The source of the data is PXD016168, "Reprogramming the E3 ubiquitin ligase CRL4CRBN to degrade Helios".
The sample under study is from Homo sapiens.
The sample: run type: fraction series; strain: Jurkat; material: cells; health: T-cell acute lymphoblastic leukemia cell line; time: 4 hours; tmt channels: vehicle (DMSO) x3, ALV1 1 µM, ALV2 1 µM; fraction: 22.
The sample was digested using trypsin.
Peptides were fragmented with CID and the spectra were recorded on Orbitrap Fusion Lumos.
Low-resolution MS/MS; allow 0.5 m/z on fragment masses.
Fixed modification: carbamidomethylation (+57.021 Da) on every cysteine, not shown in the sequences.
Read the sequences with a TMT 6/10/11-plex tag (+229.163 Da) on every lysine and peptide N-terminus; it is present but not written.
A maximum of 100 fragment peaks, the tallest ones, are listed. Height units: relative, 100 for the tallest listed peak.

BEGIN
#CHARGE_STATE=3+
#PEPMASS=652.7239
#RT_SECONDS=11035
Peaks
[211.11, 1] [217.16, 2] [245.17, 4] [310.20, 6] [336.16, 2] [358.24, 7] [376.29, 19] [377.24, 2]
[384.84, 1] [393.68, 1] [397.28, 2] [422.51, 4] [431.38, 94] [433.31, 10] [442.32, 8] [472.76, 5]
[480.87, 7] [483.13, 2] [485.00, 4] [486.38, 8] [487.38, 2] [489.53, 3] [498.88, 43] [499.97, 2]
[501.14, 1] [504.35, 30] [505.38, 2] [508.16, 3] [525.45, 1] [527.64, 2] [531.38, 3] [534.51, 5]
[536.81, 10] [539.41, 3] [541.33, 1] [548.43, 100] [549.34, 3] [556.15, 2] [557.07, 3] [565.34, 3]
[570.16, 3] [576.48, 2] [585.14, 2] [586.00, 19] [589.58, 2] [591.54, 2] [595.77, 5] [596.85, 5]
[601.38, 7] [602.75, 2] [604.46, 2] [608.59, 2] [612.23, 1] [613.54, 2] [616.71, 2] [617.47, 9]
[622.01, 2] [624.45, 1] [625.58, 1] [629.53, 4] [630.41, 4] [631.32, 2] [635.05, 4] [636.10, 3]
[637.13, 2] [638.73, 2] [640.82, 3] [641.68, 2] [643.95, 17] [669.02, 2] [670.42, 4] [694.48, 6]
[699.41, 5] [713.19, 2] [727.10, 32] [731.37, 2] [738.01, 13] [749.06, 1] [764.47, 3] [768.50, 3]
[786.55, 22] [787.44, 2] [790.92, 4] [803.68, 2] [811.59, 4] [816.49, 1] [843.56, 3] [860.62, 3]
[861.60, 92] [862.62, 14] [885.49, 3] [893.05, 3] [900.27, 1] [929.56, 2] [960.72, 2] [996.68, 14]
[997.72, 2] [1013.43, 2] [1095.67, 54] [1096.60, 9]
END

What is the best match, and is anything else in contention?
ATEPASPLVPFLQK
Match confidence: 0.99

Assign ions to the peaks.
376.29 = y1 | 377.24 = y1 iso1 | 431.38 = y5++ | 433.31 = b7-H2O++ | 442.32 = b7++ | 480.87 = y6++ | 486.38 = y2-H2O | 498.88 = b8++ | 504.35 = y2 | 505.38 = y2 iso1 | 531.38 = b3 | 548.43 = b9++ | 586.00 = y8++ | 617.47 = y3 | 629.53 = y9++ | 670.42 = b11++ | 699.41 = b5 | 727.10 = b12++ | 764.47 = y4 | 768.50 = b6-H2O | 786.55 = b6 | 787.44 = b6 iso1 | 843.56 = y5-H2O | 861.60 = y5 | 862.62 = y5 iso1 | 996.68 = b8 | 997.72 = b8 iso1 | 1095.67 = b9 | 1096.60 = b9 iso1

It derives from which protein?
Sorting nexin-14 (SNX14, Q9Y5W7), residues 308 to 321.

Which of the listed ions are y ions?
y1, y2, y3, y4, y5, y6, y8 and y9.

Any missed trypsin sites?
There are none.

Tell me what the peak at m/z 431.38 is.
The peak at m/z 431.38 is y5++: the last 5 residues (PFLQK), charge 2+.